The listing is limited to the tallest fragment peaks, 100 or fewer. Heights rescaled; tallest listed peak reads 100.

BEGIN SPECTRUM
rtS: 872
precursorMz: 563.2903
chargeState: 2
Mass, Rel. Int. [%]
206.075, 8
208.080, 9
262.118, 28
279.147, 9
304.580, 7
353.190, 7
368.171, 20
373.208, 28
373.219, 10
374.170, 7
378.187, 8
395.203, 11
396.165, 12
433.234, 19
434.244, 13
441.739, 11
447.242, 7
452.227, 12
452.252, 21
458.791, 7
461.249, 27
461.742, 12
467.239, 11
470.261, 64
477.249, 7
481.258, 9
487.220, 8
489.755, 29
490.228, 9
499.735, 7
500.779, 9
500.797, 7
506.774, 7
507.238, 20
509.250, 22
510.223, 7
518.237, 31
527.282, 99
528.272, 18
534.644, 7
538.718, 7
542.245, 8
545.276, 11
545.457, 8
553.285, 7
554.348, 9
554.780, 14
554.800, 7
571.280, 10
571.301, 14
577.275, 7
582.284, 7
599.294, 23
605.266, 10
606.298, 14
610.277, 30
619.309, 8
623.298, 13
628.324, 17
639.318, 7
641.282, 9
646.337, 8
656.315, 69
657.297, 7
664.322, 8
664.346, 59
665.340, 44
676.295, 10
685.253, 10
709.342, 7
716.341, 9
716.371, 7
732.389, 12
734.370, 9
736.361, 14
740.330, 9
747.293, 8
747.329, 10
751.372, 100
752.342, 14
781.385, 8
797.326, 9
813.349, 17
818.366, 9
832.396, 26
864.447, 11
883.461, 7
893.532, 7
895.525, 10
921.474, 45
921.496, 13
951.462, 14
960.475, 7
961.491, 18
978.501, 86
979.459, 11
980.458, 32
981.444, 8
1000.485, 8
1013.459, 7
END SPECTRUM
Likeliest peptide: FGGLSHGPPEK
P(correct): 0.99
Molecular formula: C51H76N14O15
Theoretical neutral mass: 1124.5615 Da
Mass error: +4.1 ppm
Intensity explained: 44%
Measured neutral mass: 1124.566 Da
Stretches of unproven order: P9-E10
Marked peaks: 262.12: b3, 373.21: y3, 395.20: int. GLSH, 452.25: y4-H2O, 470.26: y4, 489.76: y10(2+), 527.28: y5, 554.78: precursor-NH3(2+), 571.30: a6, 599.29: b6, 628.32: a7, 646.34: y6-H2O, 656.32: b7, 664.35: y6, 751.37: y7, 921.47: y9, 951.46: a10, 978.50: y10, 979.46: b10

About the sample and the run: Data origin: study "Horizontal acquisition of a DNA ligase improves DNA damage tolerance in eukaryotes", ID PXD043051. The biological source of the sample is Adineta vaga. Proteolysis was carried out with trypsin. Which instrument? timsTOF Pro.